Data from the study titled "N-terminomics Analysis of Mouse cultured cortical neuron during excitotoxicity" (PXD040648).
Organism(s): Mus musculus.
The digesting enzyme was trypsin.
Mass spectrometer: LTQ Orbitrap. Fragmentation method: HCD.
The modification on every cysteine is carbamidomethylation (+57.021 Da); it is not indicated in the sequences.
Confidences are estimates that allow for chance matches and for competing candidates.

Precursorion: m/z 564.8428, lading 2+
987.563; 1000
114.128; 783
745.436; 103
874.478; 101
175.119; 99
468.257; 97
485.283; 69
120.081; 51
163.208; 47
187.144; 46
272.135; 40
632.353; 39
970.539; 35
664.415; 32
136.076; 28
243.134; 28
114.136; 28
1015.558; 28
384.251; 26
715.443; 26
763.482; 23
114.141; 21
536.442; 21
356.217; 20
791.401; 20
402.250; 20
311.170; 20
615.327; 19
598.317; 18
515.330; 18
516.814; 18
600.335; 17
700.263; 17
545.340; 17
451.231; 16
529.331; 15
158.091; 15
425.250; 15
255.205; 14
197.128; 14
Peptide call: [Dimethyl]-LLELFPVNR
Assignment confidence: high, 90%
Elemental formula: C54H89N13O13
Monoisotopic mass: 1127.6703 Da
Protein's organism: Mus musculus
Observed mass: 1127.671 Da
Residues the ladder does not order: P6-N8
Peaks accounted for:
m/z 987.563: y8
m/z 114.128: a1
m/z 745.436: y6
m/z 874.478: y7
m/z 175.119: y1
m/z 468.257: y4-17
m/z 485.283: y4
m/z 120.081: imm(F)
m/z 272.135: y2-17
m/z 632.353: y5
m/z 970.539: y8-17
m/z 243.134: int(LE)
m/z 384.251: b3
m/z 356.217: int(LEL)
m/z 311.170: int(PVN)
m/z 615.327: y5-17
m/z 158.091: y1-17
m/z 255.205: b2
m/z 197.128: int(PV)